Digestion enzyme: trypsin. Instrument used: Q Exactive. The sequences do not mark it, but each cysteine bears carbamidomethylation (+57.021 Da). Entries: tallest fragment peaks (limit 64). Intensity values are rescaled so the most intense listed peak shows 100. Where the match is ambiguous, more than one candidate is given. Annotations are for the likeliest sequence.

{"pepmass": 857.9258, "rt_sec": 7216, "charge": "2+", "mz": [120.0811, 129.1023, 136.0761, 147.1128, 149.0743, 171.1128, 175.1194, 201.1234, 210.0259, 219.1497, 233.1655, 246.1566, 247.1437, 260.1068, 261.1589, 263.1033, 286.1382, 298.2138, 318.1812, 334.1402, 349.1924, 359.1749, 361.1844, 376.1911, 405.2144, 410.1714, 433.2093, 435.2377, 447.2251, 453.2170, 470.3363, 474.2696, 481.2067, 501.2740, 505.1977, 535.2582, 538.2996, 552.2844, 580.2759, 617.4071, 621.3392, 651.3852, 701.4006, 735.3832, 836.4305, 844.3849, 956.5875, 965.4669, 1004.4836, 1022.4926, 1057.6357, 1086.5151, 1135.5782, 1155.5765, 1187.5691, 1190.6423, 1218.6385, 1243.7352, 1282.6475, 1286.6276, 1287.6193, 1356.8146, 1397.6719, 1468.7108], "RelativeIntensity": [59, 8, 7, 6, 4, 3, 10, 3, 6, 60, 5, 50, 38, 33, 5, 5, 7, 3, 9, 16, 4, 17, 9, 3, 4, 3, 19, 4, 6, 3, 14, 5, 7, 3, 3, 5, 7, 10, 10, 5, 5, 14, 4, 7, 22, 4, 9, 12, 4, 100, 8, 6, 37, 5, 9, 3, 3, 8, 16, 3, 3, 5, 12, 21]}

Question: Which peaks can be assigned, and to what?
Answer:
m/z 1022.4926: y9
m/z 219.1497: a2
m/z 120.0811: imm. F
m/z 246.1566: y2
m/z 247.1437: b2
m/z 1135.5782: y10
m/z 836.4305: y7
m/z 1468.7108: y13
m/z 433.2093: b4
m/z 1282.6475: y11
m/z 334.1402: internal ADF
m/z 1397.6719: y12
m/z 965.4669: y8
m/z 175.1194: y1
m/z 552.2844: a5
m/z 580.2759: b5
m/z 318.1812: b3
m/z 361.1844: y3
m/z 286.1382: internal VAD
m/z 735.3832: y6
m/z 447.2251: internal ADFI
m/z 261.1589: internal FI
m/z 621.3392: y5
m/z 263.1033: internal DF
m/z 474.2696: y4
m/z 233.1655: internal FI-CO
m/z 1004.4836: y9-H2O
m/z 405.2144: a4
m/z 171.1128: internal VA

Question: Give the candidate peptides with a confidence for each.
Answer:
- FVADFIGETNFLDAR	near certain, 99%

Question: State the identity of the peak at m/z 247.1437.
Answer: The peak at m/z 247.1437 is the ion b2, which here means the first 2 residues (FV), charge 1+.

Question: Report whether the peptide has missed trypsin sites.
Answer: None present.

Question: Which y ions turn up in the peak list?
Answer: y1, y2, y3, y4, y5, y6, y7, y8, y9, y10, y11, y12 and y13.

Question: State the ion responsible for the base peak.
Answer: You are looking at y9 at m/z 1022.4926, which corresponds to the last 9 residues (GETNFLDAR), charge 1+.